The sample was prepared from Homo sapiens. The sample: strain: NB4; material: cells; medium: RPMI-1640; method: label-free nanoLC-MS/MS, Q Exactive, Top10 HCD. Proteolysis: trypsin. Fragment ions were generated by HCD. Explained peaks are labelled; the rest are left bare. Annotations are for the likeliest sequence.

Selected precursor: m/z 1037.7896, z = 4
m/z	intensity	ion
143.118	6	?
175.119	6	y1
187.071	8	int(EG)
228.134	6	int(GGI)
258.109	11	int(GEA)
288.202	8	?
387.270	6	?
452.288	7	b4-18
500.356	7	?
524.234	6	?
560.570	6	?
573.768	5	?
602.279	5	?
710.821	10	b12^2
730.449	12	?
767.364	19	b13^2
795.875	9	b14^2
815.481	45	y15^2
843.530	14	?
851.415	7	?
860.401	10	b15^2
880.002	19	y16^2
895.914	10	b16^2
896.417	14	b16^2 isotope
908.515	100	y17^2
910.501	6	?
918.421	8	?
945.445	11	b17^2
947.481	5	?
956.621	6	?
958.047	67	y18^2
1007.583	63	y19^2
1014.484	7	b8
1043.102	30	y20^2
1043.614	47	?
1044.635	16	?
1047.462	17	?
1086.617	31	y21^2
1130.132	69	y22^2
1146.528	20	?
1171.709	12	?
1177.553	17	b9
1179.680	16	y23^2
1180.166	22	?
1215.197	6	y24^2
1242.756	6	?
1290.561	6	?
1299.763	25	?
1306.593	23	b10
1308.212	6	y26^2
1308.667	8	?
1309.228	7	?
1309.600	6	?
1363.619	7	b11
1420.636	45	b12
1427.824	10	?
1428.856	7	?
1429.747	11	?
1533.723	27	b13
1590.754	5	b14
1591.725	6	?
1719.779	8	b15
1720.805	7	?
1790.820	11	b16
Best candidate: [Carbamyl]-ILTVEDHYYEGGIGEAVSSAVVGEPGITVTHLAVNRVPR
Confidence in the match: 99%
Intensity explained: 68%
Protein's organism: Homo sapiens
Order taken from the database: I1-Y8, P25-P38